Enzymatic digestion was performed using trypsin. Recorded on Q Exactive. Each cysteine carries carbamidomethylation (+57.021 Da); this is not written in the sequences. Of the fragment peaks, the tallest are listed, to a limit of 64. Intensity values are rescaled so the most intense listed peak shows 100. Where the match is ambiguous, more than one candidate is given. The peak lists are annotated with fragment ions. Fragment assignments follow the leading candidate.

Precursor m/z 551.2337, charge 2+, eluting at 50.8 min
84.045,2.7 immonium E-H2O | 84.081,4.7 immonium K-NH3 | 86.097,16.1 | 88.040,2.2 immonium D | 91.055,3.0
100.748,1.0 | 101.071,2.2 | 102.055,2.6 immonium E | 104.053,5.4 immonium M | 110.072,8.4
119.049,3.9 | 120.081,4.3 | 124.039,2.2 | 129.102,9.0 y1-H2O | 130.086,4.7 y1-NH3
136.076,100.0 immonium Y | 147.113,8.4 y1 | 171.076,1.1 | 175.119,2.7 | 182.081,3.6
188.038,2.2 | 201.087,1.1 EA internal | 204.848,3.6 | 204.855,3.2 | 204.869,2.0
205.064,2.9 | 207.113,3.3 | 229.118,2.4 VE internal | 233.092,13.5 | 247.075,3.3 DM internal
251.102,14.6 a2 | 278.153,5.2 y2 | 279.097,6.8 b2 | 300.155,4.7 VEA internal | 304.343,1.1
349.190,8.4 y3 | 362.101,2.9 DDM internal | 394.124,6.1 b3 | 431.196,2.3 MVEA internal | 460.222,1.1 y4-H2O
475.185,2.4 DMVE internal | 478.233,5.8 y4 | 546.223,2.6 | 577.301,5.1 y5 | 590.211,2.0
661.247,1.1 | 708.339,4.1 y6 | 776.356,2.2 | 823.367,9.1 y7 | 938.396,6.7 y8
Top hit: YDDMVEAMK
Assignment confidence: 99%
Molecular formula: C46H72N10O17S2
Precursor error: +0.9 ppm
Backbone bonds with an ion: 8 of 8
Neutral mass: 1100.453 Da
Order taken from the database: none